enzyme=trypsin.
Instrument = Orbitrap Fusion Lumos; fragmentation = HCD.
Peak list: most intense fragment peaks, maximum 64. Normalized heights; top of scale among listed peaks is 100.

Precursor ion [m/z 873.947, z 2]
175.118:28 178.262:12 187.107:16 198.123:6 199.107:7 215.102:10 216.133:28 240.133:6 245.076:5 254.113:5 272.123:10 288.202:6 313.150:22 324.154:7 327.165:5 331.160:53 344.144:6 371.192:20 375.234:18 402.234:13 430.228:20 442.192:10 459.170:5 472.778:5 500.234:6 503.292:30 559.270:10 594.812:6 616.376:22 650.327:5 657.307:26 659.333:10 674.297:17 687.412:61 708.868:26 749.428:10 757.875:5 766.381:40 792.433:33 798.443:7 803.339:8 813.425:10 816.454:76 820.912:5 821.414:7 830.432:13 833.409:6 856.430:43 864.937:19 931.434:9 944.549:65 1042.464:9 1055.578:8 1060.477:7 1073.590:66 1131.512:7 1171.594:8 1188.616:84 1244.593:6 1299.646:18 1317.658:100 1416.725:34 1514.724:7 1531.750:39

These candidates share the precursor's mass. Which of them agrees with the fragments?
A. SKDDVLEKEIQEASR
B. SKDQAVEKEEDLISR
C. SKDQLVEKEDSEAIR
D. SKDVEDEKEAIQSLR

D, sequence SKDVEDEKEAIQSLR.

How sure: almost certain
What each peak is:
- y11, 1317.658
- y10, 1188.616
- y7, 816.454
- y9, 1073.590
- y8, 944.549
- y6, 687.412
- b3, 331.160
- y13++, 766.381
- y13, 1531.750
- y12, 1416.725
- y4, 503.292
- b2, 216.133
- y1, 175.118
- y12++, 708.868
- y5, 616.376
- b3-H2O, 313.150
- b4, 430.228
- precursor-H2O++, 864.937
- y3, 375.234
- y11-H2O, 1299.646
- b6, 674.297
- int(DV-CO), 187.107
- a4, 402.234
- y14++, 830.432
- int(DV), 215.102
- b5, 559.270
- y11++, 659.333
- b8, 931.434
- b9-H2O, 1042.464
- b7, 803.339
- y9-H2O, 1055.578
- y10-NH3, 1171.594
- b10, 1131.512
- b9, 1060.477
- b2-NH3, 199.107
- y7-H2O, 798.443
- y13-NH3, 1514.724
- y2, 288.202
- y10++, 594.812
- int(DVE), 344.144
- b2-H2O, 198.123
- b11, 1244.593
- y13-NH3++, 757.875
- y8++, 472.778
- int(ED), 245.076
- y11-H2O++, 650.327
- int(DVED), 459.170